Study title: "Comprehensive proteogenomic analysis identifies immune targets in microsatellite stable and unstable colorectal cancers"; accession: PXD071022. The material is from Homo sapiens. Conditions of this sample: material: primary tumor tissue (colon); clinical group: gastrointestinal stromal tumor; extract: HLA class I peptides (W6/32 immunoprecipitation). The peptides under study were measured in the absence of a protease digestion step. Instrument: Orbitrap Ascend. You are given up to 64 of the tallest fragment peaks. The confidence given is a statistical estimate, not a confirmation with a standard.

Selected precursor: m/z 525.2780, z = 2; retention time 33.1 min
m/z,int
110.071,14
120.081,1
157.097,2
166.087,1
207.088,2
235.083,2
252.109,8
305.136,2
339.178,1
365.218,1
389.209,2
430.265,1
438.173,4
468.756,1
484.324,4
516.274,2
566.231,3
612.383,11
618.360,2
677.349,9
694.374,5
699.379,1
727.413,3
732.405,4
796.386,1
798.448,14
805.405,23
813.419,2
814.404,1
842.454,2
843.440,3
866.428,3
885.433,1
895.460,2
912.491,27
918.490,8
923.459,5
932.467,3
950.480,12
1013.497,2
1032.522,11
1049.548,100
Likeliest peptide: HNADQPLRV
Posterior probability: 99%
PTMs: none
Molecular formula: C44H72N16O14
Theoretical neutral mass: 1048.5414 Da
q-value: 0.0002
Residues whose order the peaks leave open: P6-R8
Peak assignments: 110.071: Imm-H, 235.083: b2-NH3, 252.109: b2, 305.136: b3-H2O, 438.173: b4, 484.324: y4, 516.274: prec-H2O++, 566.231: b5, 612.383: y5, 727.413: y6, 798.448: y7, 895.460: y8-NH3, 912.491: y8, 932.467: b8, 1049.548: prec